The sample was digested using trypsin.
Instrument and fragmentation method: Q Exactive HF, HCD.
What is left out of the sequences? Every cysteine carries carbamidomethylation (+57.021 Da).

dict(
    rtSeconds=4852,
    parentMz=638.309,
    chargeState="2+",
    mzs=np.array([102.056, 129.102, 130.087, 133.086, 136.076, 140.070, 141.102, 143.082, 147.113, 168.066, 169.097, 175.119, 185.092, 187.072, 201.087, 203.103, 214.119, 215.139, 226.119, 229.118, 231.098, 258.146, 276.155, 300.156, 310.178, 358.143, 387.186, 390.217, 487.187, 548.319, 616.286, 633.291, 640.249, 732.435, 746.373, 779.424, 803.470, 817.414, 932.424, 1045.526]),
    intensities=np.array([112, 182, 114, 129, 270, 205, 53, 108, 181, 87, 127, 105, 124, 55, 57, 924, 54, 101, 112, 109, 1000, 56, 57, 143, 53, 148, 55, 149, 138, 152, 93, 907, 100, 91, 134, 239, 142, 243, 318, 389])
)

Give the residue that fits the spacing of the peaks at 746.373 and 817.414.
Taking the difference yields 71.041, in agreement with alanine (A), residue mass 71.037.

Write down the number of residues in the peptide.
Length: 11 residues.

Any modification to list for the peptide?
No modifications to list.

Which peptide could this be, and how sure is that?
TELDALPMEEK
Assignment confidence: very strong, 99%
Alternative assignments: none close

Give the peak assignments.
m/z 147.113: y1+
m/z 276.155: y2+
m/z 633.291: y5+
m/z 746.373: y6+
m/z 817.414: y7+
m/z 1045.526: y9+
m/z 231.098: b2+
m/z 129.102: y1-H2O+
m/z 130.087: y1-NH3+
m/z 258.146: y2-H2O+
m/z 387.186: y3-H2O+
m/z 203.103: a2+
m/z 187.072: DA internal
m/z 229.118: LD internal
m/z 300.156: LDA internal
m/z 358.143: PME internal
m/z 487.187: PMEE internal
m/z 102.056: E immonium

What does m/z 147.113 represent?
You are looking at y1+ at m/z 147.113, which corresponds to the last residue (K), charge 1+.

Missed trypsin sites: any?
It has none.